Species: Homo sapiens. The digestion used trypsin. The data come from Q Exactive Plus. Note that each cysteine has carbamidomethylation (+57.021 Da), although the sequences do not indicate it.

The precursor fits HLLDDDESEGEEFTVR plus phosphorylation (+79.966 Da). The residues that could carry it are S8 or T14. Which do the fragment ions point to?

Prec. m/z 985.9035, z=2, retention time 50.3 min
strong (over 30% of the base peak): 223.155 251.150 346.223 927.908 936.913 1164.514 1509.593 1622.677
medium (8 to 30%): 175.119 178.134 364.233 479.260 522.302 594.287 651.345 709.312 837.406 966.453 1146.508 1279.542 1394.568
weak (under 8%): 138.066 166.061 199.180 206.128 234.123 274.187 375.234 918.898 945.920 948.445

The observation of y4+ at 522.302, y5+ at 651.345 and y7+ at 837.406 is consistent with S8 and inconsistent with T14. site: S8 | peptide: HLLDDDES[Phospho]EGEEFTVR.

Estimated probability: 99%
Annotation: 175.119 -> y1+; 223.155 -> a2+; 251.150 -> b2+; 274.187 -> y2+; 346.223 -> b3-H2O+; 364.233 -> b3+; 375.234 -> y3+; 479.260 -> b4+; 522.302 -> y4+; 594.287 -> b5+; 651.345 -> y5+; 709.312 -> b6+; 837.406 -> y7+; 936.913 -> prec-H3PO4++; 948.445 -> y8-H2O+; 966.453 -> y8+; 1164.514 -> y10-H3PO4+; 1279.542 -> y11-H3PO4+; 1394.568 -> y12-H3PO4+; 1509.593 -> y13-H3PO4+; 1622.677 -> y14-H3PO4+